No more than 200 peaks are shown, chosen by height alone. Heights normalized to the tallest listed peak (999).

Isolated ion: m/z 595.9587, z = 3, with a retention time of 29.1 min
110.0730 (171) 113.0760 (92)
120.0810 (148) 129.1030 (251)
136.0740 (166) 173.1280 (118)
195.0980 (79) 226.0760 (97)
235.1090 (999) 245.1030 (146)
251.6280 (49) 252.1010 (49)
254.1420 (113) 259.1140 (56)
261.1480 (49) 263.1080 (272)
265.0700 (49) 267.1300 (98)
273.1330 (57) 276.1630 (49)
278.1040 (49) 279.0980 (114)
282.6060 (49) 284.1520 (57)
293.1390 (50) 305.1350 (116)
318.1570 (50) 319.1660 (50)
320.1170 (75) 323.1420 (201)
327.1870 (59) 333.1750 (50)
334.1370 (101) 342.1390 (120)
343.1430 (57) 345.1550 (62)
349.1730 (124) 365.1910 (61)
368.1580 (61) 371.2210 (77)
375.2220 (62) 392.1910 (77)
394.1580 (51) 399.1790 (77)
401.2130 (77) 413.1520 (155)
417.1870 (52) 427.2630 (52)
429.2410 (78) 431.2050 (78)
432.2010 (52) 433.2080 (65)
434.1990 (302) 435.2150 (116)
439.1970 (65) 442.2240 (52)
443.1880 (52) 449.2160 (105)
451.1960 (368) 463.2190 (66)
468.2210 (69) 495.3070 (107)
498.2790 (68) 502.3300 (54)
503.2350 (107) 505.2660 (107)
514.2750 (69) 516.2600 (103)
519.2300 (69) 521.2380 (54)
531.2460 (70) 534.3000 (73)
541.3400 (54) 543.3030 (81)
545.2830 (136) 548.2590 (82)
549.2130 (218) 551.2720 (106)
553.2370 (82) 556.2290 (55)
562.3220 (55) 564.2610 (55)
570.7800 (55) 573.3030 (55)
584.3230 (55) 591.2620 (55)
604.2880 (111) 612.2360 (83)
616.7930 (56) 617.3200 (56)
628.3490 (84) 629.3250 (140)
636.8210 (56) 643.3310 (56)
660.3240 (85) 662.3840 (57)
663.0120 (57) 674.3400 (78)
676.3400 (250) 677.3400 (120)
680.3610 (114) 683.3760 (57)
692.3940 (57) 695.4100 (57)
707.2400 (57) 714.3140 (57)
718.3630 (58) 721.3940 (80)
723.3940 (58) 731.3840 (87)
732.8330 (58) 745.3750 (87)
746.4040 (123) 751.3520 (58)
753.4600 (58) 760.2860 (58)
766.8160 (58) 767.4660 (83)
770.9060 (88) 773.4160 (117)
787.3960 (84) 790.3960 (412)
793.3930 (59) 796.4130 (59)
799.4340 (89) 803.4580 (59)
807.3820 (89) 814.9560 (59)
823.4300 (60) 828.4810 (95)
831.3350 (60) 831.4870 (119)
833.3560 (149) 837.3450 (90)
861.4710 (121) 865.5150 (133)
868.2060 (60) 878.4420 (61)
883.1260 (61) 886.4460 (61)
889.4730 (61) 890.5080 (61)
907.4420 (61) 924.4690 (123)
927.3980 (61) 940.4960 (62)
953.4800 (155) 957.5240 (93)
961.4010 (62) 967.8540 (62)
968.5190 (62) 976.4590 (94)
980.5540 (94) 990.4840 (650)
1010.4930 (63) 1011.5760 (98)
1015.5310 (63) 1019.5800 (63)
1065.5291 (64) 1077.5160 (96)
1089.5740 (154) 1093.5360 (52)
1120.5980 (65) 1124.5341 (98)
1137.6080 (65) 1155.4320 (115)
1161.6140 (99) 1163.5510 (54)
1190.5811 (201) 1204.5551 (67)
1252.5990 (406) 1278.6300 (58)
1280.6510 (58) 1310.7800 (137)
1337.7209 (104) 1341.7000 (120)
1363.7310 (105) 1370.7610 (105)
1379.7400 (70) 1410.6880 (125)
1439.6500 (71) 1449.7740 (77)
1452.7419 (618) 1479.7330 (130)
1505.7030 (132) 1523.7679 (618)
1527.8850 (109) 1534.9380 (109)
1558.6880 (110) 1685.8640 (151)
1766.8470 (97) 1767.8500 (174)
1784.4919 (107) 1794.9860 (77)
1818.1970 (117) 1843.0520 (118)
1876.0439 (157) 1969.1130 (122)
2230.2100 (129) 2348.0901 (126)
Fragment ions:
mz,ion
434.20,y4
549.21,y5
790.40,y7
861.47,y8
990.48,y9
1089.57,y10
545.28,y10++
1252.60,y11
676.34,y12++
1452.74,y13
1523.77,y14
263.11,b2
334.14,b3
796.41,b7
1439.65,b13
718.36,y13-NH3++
1505.70,y14-H2O
417.19,b4-H2O
516.26,b5-H2O
907.44,b8-H2O
1479.73,b14-NH3
235.11,a2
463.22,int YVEA
120.08,imm. F
136.07,imm. Y
Sequence: DFATVYVEAIKDSGRD
Confidence: firm
Modified residues: none
Molecular formula: C78H120N20O28
Mass error: -2.1 ppm
Matched intensity: 30%
Cleavages seen: 11 of 15
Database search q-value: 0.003
Source protein: Apolipoprotein A-I (APOA1, P15497)
Position in protein: 36-51
Observed mass: 1784.854 Da

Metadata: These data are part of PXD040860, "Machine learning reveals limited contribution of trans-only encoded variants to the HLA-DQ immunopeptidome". The biological source of the sample is Homo sapiens. Experimental condition: run type: fraction series; strain: IHW09031; material: HLA-homozygous B lymphoblastoid cells; medium: RPMI with 15% fetal bovine serum and sodium pyruvate; extract: HLA-DQ-bound peptides (SPVL3 antibody affinity eluate); fraction: RP-HPLC fraction 24. No enzymatic digestion preceded the measurement of these peptides. Note that the instrument was TripleTOF 5600.